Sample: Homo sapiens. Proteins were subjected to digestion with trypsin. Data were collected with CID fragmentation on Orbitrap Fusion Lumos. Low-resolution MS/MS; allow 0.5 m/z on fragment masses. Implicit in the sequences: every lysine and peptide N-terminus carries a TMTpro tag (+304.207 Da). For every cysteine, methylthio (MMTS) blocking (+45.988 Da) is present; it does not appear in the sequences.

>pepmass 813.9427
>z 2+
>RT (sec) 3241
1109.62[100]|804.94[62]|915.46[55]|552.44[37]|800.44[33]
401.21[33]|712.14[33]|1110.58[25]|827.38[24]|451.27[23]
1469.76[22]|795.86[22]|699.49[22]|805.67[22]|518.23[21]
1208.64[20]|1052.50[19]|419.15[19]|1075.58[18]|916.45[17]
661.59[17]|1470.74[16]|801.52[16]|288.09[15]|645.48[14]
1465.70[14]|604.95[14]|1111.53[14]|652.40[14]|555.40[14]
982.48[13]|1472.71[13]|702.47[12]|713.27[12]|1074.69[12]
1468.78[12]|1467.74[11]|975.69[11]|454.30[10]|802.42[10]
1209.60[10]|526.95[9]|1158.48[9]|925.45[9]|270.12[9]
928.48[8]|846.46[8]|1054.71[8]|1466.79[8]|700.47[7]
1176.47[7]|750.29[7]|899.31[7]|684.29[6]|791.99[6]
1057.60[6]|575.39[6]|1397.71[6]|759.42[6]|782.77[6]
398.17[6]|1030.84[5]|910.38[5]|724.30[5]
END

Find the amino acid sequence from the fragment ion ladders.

The precursor ion (m/z 813.9427, charge 2+) has a neutral mass of 1625.871 Da.

y series, C-terminal residue first, counted from water plus a proton (19.018):
y1 451.27: +432.25 = K(+304.21)
y3 645.48: +194.21 = maybe G + H, or P + P; order not shown
y4 702.47: +56.99 = G
y5 759.42: +56.95 = G
y6 846.46: +87.04 = S
y7 975.69: +129.23 = E
y8 1074.69: +99.00 = V
Subtracting the last y ion from MH+: 552.19 = maybe C(+45.99) + V, or F + T, or M(+15.99) + T, after taking off the terminal +304.21; order not shown

Reading the b ions from the N-terminus, with a proton (1.007) as the start:
b1 454.30: +453.29 = C(+45.99) with the terminal +304.21
b3 652.40: +198.10 = maybe P + T, or V + V; order not shown
b? 925.45: +273.05 = maybe S + W; order not shown
b? 982.48: +57.03 = G
b? 1176.47: +193.99 = maybe G + H, or P + P; order not shown
Beyond the last b ion, up to the whole peptide (MH+, less water): 432.40 = K(+304.21)

The complement of y 1074.69 lies 98.90 from b 454.30: V

Putting the steps together: CVVESGG<gap 193.99>K. This is not a full sequence.

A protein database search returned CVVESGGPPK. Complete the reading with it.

The gap of 193.99 is PP, calculated 194.106.
Peptide mass: 1625.877 Da (calculated).

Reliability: almost certain
Peak assignments:
451.27,y1
454.30,b1
645.48,y3
652.40,b3
684.29,y4-H2O
702.47,y4
759.42,y5
804.94,p-H2O++
846.46,y6
925.45,b6
975.69,y7
982.48,b7
1057.60,y8-NH3
1074.69,y8
1158.48,b9-H2O
1176.47,b9